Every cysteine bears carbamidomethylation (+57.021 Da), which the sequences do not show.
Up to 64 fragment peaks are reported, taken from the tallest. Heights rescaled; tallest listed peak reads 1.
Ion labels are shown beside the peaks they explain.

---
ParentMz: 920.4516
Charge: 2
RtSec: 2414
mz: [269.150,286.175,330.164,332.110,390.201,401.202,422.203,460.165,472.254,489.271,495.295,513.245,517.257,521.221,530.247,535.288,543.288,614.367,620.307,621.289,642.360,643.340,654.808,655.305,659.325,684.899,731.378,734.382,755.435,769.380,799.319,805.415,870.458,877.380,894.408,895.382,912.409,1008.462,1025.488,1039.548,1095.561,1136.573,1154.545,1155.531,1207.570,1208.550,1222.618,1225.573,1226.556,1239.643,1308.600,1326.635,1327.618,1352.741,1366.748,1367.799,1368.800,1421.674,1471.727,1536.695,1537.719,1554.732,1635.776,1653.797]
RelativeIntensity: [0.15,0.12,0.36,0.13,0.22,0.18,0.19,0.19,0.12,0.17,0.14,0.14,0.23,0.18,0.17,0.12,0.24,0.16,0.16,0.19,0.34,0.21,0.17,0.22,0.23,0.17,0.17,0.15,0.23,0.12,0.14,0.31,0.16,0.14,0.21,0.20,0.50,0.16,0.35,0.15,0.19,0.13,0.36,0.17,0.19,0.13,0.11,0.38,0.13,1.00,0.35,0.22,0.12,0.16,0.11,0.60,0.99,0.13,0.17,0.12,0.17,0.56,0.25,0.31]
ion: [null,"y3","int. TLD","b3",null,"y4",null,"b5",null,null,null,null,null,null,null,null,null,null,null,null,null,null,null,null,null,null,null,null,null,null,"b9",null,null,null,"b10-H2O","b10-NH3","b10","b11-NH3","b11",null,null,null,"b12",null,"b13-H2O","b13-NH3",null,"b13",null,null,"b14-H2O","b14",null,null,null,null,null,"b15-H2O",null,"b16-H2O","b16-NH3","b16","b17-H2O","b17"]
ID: SEDGAGPANLLEATLDVPA - 0.99
Precursor mass error: -0.6 ppm
Share of listed intensity explained: 38%
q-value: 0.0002
Protein: Uncharacterized protein (MXAN_0377, Q1DFC2)
Taxon: Myxococcus xanthus
Neutral mass: 1838.889 Da
Peptide ends: one end was not made by the enzyme
Order taken from the database: S1-D3, G4-A5, G6-N9, P18-A19

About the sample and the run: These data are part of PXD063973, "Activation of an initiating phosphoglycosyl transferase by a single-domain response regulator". Material from Myxococcus xanthus DK 1622 was analysed. Sample conditions: strain: DK1622 background; material: cells. Proteins were proteolysed with trypsin. Instrument: Orbitrap Exploris 480 (fragmentation by HCD).